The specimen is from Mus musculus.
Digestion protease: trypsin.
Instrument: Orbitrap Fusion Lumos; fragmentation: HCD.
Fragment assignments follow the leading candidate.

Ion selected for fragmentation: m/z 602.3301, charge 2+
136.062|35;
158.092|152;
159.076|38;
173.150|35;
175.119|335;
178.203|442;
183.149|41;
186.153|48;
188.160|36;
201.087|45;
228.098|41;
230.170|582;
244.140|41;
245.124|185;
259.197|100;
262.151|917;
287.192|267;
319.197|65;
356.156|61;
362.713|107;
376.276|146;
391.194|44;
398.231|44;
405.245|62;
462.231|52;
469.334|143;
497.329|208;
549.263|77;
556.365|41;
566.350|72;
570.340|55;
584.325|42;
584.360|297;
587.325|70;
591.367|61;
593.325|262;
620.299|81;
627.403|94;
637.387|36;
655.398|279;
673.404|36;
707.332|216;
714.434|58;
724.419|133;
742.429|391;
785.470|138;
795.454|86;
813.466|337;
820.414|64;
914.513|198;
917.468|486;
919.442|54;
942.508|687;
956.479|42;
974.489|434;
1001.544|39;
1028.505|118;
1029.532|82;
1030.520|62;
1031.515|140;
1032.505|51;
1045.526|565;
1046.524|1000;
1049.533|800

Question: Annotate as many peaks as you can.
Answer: y(1)-NH3 158.092, internal SA 159.076, y(1) 175.119, internal AE 201.087, intact tag 230.170, y(2)-H2O 244.140, y(2)-NH3 245.124, a(1) 259.197, y(2) 262.151, b(1) 287.192, y(3) 391.194, y(4) 462.231, a(3) 469.334, b(3) 497.329, y(5) 549.263, a(4) 556.365, b(4)-H2O 566.350, b(4) 584.360, precursor-H2O++ 593.325, y(6) 620.299, a(5) 627.403, b(5)-H2O 637.387, b(5) 655.398, y(7) 707.332, a(6) 714.434, b(6)-H2O 724.419, b(6) 742.429, a(7) 785.470, b(7)-H2O 795.454, b(7) 813.466, y(8) 820.414, a(8) 914.513, y(9) 917.468, b(8) 942.508, a(9) 1001.544, b(9) 1029.532

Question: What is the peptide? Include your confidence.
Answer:
1. (+229.16)-GPLSASAESR (confidence 99%)

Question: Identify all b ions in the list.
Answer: b1, b3, b4, b5, b6, b7, b8 and b9.

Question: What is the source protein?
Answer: Small ribosomal subunit protein uS9m (Mrps9, Q9D7N3), residues 177 to 186.

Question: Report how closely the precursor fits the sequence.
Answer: By calculation the m/z is 602.3302, which means an error of -0.1 ppm.